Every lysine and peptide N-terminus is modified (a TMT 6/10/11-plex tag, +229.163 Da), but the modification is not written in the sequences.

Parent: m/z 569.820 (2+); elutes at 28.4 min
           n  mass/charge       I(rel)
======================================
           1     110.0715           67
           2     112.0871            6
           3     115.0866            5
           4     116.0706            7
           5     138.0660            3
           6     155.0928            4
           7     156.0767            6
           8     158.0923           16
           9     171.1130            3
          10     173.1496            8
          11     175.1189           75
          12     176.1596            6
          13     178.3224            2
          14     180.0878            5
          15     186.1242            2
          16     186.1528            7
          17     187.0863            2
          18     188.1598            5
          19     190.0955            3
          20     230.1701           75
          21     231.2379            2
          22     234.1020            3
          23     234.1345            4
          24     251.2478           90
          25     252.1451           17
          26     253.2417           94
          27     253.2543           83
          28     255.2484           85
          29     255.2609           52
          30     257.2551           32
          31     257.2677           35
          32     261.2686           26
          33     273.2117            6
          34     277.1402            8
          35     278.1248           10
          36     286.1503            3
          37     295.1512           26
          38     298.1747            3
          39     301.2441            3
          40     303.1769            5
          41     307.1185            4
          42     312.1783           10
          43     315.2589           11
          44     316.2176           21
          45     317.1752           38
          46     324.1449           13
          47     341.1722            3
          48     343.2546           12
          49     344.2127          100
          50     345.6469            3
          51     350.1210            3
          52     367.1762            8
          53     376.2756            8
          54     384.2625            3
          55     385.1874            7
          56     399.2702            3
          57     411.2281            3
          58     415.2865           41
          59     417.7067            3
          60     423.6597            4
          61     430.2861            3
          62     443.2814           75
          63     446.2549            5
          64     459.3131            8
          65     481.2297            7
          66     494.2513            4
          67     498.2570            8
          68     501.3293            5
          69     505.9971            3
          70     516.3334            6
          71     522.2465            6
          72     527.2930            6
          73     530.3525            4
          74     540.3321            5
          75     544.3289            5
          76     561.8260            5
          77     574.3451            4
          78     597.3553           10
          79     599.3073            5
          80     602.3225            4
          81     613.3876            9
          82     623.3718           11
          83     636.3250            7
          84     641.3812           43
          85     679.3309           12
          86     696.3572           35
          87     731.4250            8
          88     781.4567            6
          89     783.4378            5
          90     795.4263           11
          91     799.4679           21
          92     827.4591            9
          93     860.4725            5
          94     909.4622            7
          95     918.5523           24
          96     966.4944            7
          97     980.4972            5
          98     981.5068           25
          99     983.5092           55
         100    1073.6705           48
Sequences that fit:
* NVPTWHR, 99%
Modifications: only the fixed ones | Calculated mass: 1137.6246 Da | Matched intensity: 41% | Bond coverage: 6 of 6
Assigned peaks:
110.0715,imm H
112.0871,imm R-NH3
158.0923,y1-NH3
175.1189,y1
230.1701,cleaved tag
295.1512,y2-NH3
298.1747,internal VPT
312.1783,y2
316.2176,a1
344.2127,b1
367.1762,internal PTW-H2O
385.1874,internal PTW
415.2865,a2
443.2814,b2
481.2297,y3-NH3
498.2570,y3
522.2465,internal PTWH
540.3321,b3
599.3073,y4
613.3876,a4
623.3718,b4-H2O
641.3812,b4
679.3309,y5-NH3
696.3572,y5
795.4263,y6
799.4679,a5
827.4591,b5

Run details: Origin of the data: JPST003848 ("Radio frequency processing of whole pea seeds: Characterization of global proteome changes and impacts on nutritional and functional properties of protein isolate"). Biological source: Lathyrus oleraceus subsp. oleraceus. Sample details: material: seed protein isolate. Proteins were proteolysed with trypsin. The mass spectrometer was Q Exactive.